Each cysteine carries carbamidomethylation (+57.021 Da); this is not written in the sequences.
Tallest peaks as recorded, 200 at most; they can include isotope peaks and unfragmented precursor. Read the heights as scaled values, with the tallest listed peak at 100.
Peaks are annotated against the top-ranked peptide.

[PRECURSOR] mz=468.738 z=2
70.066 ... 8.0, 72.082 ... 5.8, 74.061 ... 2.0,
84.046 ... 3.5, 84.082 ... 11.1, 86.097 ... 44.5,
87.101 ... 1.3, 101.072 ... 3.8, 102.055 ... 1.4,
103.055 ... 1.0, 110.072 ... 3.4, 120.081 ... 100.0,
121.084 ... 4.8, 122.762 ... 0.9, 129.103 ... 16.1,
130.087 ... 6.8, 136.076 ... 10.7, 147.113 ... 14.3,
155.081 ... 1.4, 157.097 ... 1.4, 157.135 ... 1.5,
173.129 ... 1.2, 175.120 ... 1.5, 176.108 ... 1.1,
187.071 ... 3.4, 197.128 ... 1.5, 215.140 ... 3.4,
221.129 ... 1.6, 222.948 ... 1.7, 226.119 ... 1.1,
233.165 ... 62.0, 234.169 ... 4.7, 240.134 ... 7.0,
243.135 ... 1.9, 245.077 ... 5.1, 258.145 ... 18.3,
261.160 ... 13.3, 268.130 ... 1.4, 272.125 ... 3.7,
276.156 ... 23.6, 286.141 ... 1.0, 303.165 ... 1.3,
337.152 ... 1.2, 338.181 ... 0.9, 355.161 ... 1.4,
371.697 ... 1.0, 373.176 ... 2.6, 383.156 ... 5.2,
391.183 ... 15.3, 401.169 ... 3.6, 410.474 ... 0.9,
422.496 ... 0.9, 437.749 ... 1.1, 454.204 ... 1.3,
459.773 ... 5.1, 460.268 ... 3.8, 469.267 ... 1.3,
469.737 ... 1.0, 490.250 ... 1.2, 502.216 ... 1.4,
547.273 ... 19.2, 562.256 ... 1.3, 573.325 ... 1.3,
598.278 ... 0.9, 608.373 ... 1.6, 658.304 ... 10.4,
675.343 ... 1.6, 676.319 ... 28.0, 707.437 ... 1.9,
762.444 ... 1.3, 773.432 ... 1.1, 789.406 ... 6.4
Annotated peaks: 147.113: y1, 276.156: y2, 391.183: y3, 490.250: y4, 547.273: y5, 676.319: y6, 789.406: y7, 261.160: b2, 129.103: y1-18, 130.087: y1-17, 258.145: y2-18, 373.176: y3-18, 658.304: y6-18, 233.165: a2, 157.097: internal GV, 187.071: internal EG, 215.140: internal LE-28, 243.135: internal LE, 245.077: internal DE, 268.130: internal EGV-18, 272.125: internal GVD, 286.141: internal EGV, 401.169: internal EGVD, 72.082: imm V, 84.046: imm E-18, 84.082: imm K-17, 86.097: imm L/I, 102.055: imm E, 120.081: imm F, 87.101: imm L/I 13C, 121.084: imm F 13C, 234.169: a2 13C
Peptide call: FLEGVDEK
P(correct): 0.99
Alternative assignments: n/a
Mods: none
Share of listed intensity explained: 83%
Cleavages seen: 7 of 7
Taxon: Verticillium dahliae
Measured neutral mass: 935.461 Da
Residues the ladder does not order: none

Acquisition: The sample analysed here came from Verticillium dahliae JR2. Recorded for this sample: strain: JR2; material: mycelium; medium: potato dextrose medium; time: 72 h growth; extract: GFP-Trap affinity pull-down. enzyme=trypsin. The instrument used was Q Exactive HF. Peaks come from MaxQuant's processed lists, in which most multiply charged fragments are given as 1+.